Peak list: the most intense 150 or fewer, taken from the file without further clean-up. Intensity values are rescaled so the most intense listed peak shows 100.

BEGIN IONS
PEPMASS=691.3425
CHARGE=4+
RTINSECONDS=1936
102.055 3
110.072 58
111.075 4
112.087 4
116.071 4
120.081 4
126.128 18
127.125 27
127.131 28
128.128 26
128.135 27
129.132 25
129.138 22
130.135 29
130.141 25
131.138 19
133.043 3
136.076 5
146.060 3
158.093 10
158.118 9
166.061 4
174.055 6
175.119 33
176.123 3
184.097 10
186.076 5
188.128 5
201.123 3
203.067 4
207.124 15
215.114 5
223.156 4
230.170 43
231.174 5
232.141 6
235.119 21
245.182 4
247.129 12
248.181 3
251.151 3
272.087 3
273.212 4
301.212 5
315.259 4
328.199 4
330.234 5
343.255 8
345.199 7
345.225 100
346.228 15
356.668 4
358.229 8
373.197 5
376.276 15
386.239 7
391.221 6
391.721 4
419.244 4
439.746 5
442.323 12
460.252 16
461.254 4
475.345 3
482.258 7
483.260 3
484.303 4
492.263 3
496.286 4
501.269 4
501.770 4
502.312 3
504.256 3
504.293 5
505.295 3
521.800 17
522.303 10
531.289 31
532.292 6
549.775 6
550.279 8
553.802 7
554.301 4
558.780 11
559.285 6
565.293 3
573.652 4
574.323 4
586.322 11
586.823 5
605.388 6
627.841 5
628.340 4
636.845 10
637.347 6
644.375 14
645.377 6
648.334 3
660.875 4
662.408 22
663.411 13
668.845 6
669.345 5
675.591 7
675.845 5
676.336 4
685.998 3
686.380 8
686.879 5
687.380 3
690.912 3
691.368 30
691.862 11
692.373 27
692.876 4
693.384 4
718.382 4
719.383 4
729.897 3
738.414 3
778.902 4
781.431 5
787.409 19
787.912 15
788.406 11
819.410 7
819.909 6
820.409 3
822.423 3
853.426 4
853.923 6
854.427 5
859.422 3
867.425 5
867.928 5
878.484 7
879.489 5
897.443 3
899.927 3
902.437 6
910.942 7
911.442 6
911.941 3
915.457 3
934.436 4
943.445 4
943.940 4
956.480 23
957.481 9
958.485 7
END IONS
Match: [TMT6plex]-QM[Oxidation]EK[TMT6plex]DETVSDC[Carbamidomethyl]SPHIAN[Deamidated]IGR
How sure: 99%
Other possibilities: -
PTMs: a TMT 6/10/11-plex tag on the N-terminus, oxidation on M2, a TMT 6/10/11-plex tag on K4, carbamidomethylation on C11 and deamidation on N17; Formula: C108[13C]8H190N30[15N]2O41S2; Theoretical neutral mass: 2761.3417 Da; Backbone bonds with an ion: 14 of 19; Organism: Mus musculus; Residues the ladder does not order: M2-K4, E6-T7, S9-D10, C11-S12
Labelled peaks: y3 = 345.225; immonium H = 110.072; whole tag = 230.170; y1 = 175.119; y5 = 531.289; reporter = 130.135; reporter = 127.131; reporter = 127.125; reporter = 128.135; reporter = 128.128; reporter = 129.132; reporter = 130.141; reporter = 129.138; reporter = 131.138; reporter = 126.128; y4 = 460.252; y3 isotope = 346.228; y6 = 644.375; y1-NH3 = 158.093; b1 = 358.229; y8 = 878.484; b10++ = 819.410; b5++ = 553.802; y5 isotope = 532.292; y7++ = 391.221; b10++ isotope = 819.909; y6 isotope = 645.377; b7++ = 668.845; y2 = 232.141; y8 isotope = 879.489; y2-NH3 = 215.114; a1 = 330.234; y7 = 781.431; y8++ = 439.746; whole tag isotope = 231.174; b7++ isotope = 669.345; immonium R-NH3 = 112.087; b8++ = 718.382; y7++ isotope = 391.721; y3-NH3 = 328.199; immonium H isotope = 111.075; b4++ = 496.286; b12-NH3++ = 934.436; b5++ isotope = 554.301; y4 isotope = 461.254; int PHIA = 419.244; b10++ 2nd isotope = 820.409; immonium C(cam) = 133.043; y1 isotope = 176.123; immonium E = 102.055

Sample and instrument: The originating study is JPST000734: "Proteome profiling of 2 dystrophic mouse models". Sample from Mus musculus. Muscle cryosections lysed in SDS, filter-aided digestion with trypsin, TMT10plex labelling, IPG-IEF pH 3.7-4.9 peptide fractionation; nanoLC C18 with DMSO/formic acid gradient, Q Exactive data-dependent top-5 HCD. Sample conditions: strain: C57BL/6 background; material: tibialis anterior muscle; health: mixed: healthy and Duchenne muscular dystrophy models; time: 16 weeks of age; multiplexed genotypes: wild type, mdx, mdx52 (3 mice each); fraction: IEF fraction 35. Peptides were produced with trypsin as the protease. Instrument: Q Exactive (fragmentation by HCD).